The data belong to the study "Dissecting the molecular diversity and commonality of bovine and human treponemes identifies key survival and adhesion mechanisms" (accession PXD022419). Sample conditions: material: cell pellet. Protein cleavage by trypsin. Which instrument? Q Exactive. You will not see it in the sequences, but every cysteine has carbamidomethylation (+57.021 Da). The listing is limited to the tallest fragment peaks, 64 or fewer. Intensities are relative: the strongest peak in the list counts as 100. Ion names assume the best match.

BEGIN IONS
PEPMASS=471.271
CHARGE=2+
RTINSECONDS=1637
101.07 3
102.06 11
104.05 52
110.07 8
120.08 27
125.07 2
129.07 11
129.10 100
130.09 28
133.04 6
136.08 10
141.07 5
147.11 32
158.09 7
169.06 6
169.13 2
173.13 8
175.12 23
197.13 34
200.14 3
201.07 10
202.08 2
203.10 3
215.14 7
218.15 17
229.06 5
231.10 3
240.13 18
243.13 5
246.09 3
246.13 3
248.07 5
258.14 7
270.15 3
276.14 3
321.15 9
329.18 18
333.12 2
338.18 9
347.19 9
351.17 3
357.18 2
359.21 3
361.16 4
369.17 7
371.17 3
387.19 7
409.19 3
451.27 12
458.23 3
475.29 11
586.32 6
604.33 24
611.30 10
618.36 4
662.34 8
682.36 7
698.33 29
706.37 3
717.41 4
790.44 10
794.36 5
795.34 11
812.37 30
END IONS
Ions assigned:
101.07	imm(Q)
102.06	imm(E)
129.10	y1-H2O
130.09	y1-NH3
147.11	y1
197.13	a2
200.14	y2-H2O
218.15	y2
329.18	y3-H2O
347.19	y3
359.21	y6²⁺
369.17	int. EKE-H2O
387.19	int. EKE
458.23	int. EKEA
475.29	y4
586.32	y5-H2O
604.33	y5
706.37	b6-H2O
717.41	y6
ID: [Gln->pyro-Glu]-QIIEKEAK
Confidence: 99%
Mods: cyclisation to pyroglutamate on the N-terminus
Backbone bonds with an ion: 6 of 7
Precursor neutral mass: 940.527 Da
Order taken from the database: Q1-I2
Probable co-eluting peptide: MNSCLYR (2+), giving y1 175.12, b2 246.09, b3 333.12, y2 338.18, y3 451.27, y4 611.30, y5 698.33, y6 812.37